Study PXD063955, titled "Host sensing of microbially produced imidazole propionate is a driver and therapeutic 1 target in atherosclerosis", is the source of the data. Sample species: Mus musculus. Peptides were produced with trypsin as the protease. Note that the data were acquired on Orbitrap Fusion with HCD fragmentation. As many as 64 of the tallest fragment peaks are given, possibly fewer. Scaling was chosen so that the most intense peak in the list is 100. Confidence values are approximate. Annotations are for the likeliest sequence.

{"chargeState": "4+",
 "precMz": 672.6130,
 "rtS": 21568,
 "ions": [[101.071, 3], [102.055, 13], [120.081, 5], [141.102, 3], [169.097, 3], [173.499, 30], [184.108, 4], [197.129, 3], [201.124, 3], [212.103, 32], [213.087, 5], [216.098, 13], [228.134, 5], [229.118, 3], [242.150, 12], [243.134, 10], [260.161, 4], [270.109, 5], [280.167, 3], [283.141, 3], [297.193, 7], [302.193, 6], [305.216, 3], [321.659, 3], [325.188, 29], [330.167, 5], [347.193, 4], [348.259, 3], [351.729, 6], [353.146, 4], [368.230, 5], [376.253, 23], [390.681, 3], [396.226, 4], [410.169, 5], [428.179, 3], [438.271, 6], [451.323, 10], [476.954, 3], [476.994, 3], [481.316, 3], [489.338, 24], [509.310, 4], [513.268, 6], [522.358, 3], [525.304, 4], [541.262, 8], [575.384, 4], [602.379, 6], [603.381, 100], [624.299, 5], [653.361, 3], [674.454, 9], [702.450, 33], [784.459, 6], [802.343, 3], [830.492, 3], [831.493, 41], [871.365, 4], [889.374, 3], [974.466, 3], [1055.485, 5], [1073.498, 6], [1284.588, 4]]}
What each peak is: 101.071 -> imm Q; 102.055 -> imm E; 141.102 -> internal-AP-CO; 169.097 -> internal-AP; 184.108 -> internal-PN-CO; 201.124 -> internal-SL; 212.103 -> internal-PN; 213.087 -> internal-PD; 216.098 -> internal-SQ; 228.134 -> internal-LN; 229.118 -> internal-VE; 242.150 -> y2-H2O; 243.134 -> y2-NH3; 260.161 -> y2; 270.109 -> internal-PDG; 283.141 -> internal-APN; 305.216 -> intact tag; 325.188 -> internal-PNI; 330.167 -> y3-NH3; 347.193 -> y3; 348.259 -> a1; 376.253 -> b1; 396.226 -> internal-LAPN; 428.179 -> internal-PDGTG; 438.271 -> internal-PNIL; 489.338 -> b2; 525.304 -> internal-PNILS; 541.262 -> internal-PDGTGL; 575.384 -> a3; 603.381 -> b3; 653.361 -> internal-PNILSQ; 674.454 -> a4; 702.450 -> b4; 784.459 -> y7; 831.493 -> b5
Top hit: (tmtpro)-ALNVEPDGTGLTC(cam)SLAPNILSQL (highly likely)
PTMs: a TMTpro tag on the N-terminus and carbamidomethylation on C13
Monoisotopic mass: 2686.4172 Da
Matched intensity: 73%
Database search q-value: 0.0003
Protein match: Peroxiredoxin-5, mitochondrial (Prdx5, P99029)
Taxon: Mus musculus